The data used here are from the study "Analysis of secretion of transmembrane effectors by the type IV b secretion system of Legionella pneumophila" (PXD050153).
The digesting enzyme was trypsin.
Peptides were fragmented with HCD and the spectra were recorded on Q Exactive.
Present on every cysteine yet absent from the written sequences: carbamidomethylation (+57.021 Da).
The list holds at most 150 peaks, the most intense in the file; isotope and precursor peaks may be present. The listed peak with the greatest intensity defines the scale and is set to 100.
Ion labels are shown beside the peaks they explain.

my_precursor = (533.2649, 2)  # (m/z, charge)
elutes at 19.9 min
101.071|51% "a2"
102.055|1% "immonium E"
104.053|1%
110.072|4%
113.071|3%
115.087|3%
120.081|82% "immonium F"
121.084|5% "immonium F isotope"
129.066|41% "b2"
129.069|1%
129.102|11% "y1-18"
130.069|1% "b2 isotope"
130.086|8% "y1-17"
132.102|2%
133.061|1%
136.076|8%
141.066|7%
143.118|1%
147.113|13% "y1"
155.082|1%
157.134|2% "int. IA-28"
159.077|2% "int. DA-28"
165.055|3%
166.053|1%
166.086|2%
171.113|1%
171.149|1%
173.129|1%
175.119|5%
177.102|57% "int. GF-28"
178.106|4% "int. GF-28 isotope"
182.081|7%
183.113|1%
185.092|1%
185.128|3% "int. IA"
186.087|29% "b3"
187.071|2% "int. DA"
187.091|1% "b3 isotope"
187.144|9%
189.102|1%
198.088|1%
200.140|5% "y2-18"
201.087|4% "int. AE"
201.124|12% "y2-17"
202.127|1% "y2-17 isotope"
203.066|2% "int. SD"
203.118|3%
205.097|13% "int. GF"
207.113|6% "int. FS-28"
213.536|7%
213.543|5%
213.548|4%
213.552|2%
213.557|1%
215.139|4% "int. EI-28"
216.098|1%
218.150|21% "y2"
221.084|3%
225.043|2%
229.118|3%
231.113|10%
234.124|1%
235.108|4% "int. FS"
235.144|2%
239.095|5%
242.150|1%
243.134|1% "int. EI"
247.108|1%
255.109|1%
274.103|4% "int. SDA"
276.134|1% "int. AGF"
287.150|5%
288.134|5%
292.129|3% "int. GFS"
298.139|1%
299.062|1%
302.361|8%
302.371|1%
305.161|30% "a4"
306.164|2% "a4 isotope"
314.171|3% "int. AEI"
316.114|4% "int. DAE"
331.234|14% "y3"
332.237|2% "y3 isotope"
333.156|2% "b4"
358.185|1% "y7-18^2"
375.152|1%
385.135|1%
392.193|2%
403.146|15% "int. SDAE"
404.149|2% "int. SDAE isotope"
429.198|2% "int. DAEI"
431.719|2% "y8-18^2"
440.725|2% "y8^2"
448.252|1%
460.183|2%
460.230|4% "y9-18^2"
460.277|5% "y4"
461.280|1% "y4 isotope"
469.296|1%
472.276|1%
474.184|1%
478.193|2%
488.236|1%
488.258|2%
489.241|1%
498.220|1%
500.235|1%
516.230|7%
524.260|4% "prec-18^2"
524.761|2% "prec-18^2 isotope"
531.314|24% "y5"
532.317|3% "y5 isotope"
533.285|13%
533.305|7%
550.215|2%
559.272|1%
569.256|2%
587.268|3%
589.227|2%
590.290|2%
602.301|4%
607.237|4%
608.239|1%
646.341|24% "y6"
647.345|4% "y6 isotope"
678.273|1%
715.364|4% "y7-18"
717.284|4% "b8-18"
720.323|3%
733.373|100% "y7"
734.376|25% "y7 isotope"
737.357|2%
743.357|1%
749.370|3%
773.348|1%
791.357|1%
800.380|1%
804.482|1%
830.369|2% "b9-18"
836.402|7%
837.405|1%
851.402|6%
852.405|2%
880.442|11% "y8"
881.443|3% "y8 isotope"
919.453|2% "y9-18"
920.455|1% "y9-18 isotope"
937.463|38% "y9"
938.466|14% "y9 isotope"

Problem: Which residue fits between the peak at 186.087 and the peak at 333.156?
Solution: Delta = 147.069; match: phenylalanine (F) (residue mass 147.068).

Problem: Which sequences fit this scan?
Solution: GAGFSDAEIAK (high)